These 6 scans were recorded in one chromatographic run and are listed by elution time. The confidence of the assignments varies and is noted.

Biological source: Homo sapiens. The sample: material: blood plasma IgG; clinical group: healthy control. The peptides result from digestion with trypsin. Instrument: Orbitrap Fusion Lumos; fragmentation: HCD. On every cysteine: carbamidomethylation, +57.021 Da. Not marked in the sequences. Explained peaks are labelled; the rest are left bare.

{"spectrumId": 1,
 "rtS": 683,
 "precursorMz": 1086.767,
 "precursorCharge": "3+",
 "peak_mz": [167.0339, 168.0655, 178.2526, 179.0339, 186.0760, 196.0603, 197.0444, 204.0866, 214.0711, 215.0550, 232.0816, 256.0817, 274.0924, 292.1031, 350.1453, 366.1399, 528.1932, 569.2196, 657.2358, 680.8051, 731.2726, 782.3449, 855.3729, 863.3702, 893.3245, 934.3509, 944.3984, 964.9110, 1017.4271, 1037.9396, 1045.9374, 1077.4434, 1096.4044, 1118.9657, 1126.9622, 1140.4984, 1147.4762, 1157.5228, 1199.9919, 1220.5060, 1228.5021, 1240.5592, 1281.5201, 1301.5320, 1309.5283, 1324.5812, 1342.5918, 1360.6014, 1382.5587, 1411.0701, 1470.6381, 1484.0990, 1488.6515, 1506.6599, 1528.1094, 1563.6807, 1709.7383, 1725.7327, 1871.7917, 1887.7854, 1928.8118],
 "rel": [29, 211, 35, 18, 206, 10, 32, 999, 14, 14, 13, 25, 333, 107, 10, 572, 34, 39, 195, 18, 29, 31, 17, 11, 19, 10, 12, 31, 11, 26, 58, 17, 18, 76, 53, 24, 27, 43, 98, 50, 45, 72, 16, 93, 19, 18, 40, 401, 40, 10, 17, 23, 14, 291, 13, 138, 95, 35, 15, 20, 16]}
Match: no peptide assigned

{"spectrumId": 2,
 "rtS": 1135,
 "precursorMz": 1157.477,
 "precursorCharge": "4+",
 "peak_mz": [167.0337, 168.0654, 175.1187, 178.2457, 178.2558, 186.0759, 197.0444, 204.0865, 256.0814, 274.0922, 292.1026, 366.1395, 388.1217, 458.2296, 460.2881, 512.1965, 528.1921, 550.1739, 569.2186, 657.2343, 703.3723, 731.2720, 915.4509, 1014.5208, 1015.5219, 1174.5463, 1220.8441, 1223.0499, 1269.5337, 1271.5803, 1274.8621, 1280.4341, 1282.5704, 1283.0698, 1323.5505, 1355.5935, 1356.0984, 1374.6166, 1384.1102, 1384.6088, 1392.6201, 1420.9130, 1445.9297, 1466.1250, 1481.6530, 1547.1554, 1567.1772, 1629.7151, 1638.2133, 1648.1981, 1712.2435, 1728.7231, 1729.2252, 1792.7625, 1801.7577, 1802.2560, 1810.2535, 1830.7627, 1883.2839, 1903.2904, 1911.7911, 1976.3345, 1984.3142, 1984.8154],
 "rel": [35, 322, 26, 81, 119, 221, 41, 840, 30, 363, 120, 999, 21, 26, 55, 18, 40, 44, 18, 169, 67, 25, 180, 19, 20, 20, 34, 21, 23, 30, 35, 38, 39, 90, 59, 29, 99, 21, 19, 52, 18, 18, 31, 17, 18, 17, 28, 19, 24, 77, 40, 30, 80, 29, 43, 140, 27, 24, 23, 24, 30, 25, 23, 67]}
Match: unidentified

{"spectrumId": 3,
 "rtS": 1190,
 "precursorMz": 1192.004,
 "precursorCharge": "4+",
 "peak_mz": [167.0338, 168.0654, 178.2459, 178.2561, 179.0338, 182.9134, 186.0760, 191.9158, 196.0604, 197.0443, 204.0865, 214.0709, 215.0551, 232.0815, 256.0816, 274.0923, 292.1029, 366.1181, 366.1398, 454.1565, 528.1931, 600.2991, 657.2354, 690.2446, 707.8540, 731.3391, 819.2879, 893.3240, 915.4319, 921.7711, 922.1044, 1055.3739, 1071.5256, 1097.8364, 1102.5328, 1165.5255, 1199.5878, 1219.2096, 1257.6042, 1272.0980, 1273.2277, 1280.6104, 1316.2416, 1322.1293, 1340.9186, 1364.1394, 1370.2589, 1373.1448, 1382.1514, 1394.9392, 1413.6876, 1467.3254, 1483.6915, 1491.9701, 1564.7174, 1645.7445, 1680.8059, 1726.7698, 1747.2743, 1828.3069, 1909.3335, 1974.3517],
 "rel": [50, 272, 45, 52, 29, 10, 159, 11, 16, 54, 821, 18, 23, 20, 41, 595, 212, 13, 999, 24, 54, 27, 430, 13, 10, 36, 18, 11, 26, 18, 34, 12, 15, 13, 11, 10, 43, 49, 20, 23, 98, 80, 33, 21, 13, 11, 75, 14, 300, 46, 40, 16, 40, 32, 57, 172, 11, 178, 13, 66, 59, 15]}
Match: no confident match

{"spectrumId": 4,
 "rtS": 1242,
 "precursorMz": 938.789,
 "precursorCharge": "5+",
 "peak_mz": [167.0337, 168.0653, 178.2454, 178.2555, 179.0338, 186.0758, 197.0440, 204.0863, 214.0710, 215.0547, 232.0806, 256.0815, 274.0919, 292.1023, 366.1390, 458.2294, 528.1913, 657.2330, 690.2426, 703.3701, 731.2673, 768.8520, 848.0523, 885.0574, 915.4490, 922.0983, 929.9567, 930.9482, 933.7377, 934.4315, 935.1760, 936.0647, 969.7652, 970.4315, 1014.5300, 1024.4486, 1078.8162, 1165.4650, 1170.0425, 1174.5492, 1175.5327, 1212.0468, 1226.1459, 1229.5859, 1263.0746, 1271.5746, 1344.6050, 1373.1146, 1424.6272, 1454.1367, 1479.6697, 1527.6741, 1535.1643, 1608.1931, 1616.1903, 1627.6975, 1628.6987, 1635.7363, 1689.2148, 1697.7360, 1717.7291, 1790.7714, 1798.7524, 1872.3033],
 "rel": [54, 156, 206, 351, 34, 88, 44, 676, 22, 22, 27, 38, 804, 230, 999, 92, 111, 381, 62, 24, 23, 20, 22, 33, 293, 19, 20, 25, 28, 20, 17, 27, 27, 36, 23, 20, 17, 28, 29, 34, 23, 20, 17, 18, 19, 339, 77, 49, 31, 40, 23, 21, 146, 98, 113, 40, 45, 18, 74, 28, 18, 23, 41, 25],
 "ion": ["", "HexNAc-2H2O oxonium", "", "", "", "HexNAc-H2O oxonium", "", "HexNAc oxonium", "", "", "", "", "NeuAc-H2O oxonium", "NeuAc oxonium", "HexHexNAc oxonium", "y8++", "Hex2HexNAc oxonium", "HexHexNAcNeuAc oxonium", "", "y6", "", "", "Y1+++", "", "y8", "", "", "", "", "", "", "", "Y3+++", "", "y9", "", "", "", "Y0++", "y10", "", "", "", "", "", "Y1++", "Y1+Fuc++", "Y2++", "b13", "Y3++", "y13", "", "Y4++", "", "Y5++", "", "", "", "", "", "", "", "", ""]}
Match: GLTFQQN(HexNAc4Hex5Fuc1NeuAc2)ASSMCVPDQDTAIR (90%)

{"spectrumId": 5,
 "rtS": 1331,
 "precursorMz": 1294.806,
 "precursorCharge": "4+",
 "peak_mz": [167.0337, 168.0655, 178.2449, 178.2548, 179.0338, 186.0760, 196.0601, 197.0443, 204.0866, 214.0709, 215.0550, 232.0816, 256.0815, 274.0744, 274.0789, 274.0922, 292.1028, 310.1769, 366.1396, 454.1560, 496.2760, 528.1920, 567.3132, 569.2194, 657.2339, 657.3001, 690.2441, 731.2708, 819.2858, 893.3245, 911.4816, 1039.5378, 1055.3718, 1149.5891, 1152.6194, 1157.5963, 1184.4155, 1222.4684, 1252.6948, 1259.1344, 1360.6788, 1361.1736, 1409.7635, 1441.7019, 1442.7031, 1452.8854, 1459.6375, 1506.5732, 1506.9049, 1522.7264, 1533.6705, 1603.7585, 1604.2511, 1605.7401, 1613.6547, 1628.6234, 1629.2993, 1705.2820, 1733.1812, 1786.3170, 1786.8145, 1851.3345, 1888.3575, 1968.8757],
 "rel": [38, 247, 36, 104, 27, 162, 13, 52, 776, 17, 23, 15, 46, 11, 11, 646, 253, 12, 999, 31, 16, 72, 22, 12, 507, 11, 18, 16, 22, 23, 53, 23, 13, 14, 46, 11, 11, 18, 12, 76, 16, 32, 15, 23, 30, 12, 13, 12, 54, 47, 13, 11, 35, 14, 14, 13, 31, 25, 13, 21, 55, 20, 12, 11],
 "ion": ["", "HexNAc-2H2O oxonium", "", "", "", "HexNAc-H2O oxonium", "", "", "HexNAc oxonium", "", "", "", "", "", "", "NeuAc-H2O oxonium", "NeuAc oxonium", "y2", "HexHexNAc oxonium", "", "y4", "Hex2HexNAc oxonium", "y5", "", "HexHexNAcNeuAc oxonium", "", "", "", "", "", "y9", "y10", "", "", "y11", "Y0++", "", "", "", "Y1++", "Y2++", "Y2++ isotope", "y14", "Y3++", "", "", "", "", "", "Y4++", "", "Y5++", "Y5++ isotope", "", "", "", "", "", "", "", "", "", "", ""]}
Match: VTQVYAEN(HexNAc5Hex6NeuAc3)GTVLQGSTVASVYK via the M+1 peak (90%)

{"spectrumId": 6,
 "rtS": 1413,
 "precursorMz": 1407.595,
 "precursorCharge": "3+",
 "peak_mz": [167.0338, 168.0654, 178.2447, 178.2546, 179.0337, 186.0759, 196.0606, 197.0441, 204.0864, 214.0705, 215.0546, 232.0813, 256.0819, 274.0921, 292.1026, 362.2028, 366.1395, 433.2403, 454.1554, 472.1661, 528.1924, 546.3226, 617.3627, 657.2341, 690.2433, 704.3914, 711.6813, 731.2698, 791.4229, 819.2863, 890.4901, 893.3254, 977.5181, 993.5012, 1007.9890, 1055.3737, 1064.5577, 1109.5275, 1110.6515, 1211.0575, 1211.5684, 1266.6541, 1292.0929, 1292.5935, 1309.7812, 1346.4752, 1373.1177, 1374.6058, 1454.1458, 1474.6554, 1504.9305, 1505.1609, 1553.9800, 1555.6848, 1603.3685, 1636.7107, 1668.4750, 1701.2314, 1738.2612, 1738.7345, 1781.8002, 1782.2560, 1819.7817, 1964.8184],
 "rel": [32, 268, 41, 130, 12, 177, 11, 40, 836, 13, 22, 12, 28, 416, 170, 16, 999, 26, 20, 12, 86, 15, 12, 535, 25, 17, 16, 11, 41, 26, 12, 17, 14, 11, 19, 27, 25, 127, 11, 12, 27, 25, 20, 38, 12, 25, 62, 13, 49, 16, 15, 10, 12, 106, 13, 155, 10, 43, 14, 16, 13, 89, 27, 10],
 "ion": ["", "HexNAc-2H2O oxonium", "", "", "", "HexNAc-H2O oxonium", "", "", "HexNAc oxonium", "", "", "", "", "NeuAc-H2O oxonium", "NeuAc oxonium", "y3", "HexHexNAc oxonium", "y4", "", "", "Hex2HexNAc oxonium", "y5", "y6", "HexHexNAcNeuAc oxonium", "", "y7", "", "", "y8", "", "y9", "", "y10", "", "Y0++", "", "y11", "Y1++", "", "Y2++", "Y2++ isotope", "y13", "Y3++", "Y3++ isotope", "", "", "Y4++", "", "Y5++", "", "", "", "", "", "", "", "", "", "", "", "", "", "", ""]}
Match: VIDFN(HexNAc4Hex5NeuAc2)CTTSSVSSALANTK via the M+1 peak (90%)